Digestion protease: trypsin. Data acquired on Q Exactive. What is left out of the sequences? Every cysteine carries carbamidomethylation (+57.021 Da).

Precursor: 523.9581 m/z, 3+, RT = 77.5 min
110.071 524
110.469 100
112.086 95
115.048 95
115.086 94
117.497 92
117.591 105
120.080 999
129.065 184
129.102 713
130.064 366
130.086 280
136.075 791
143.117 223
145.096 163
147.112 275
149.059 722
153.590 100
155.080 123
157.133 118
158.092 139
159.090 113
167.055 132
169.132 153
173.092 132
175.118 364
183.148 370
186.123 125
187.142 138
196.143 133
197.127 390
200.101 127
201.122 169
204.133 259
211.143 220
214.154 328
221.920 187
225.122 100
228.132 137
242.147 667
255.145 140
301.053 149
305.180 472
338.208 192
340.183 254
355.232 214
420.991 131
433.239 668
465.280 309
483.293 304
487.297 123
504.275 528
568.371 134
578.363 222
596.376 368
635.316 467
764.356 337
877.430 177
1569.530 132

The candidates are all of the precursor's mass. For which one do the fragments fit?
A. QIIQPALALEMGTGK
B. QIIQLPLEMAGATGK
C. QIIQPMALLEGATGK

B, i.e. QIIQLPLEMAGATGK.

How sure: near certain
Ion assignments: y1-H2O at 129.10; y1-NH3 at 130.09; y1 at 147.11; y2-H2O at 186.12; AGA internal at 200.10; y2 at 204.13; a2 at 214.15; b2-NH3 at 225.12; b2 at 242.15; y3 at 305.18; b3-NH3 at 338.21; PLE internal at 340.18; b3 at 355.23; y5 at 433.24; b4-H2O at 465.28; b4 at 483.29; y6 at 504.28; b5-H2O at 578.36; b5 at 596.38; y7 at 635.32; y8 at 764.36